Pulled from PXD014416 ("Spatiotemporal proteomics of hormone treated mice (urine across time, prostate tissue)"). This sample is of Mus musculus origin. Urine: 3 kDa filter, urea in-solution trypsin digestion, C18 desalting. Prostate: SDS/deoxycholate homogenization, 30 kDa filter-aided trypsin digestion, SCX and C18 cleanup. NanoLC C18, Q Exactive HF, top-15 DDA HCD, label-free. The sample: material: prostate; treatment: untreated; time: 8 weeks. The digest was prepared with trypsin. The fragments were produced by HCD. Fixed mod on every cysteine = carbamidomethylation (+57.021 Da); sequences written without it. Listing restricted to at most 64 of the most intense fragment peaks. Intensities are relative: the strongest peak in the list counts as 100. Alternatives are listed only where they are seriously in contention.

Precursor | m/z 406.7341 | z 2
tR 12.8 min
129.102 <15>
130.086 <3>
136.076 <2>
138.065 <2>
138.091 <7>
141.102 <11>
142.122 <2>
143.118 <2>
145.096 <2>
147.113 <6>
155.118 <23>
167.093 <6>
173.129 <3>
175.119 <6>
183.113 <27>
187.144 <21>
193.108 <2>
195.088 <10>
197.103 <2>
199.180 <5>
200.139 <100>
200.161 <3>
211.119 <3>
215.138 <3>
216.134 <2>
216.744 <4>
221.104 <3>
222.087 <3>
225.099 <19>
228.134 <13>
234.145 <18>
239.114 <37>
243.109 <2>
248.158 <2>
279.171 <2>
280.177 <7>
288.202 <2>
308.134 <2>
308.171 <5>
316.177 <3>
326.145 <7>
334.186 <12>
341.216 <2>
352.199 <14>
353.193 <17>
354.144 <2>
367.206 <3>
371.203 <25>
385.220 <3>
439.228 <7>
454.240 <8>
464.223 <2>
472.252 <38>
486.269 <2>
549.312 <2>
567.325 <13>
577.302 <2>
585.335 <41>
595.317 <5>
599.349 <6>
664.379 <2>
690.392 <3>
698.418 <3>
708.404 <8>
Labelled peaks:
y(1)-H2O	129.102
y(1)-NH3	130.086
y(1)	147.113
IT-CO internal	187.144
HS-CO internal	197.103
a(2)	200.139
TH-CO internal	211.119
IT internal	215.138
y(2)-H2O	216.134
TH-H2O internal	221.104
HS internal	225.099
b(2)	228.134
y(2)	234.145
TH internal	239.114
THS-H2O internal	308.134
THS internal	326.145
ITH-H2O internal	334.186
b(3)	341.216
ITH internal	352.199
y(3)-H2O	353.193
y(3)	371.203
ITHS internal	439.228
y(4)-H2O	454.240
y(4)	472.252
y(5)-H2O	567.325
y(5)	585.335
y(6)	698.418
Top hit: NLITHSK
P(correct): 99%
Modifications: none; Matched intensity: 70%; Bonds covered: 6 of 6; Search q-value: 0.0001; Protein: TRPM8 channel-associated factor 3 (Tcaf3, Q6QR59); Residues: 643-649; Observed mass: 811.454 Da; Residues whose order the peaks leave open: none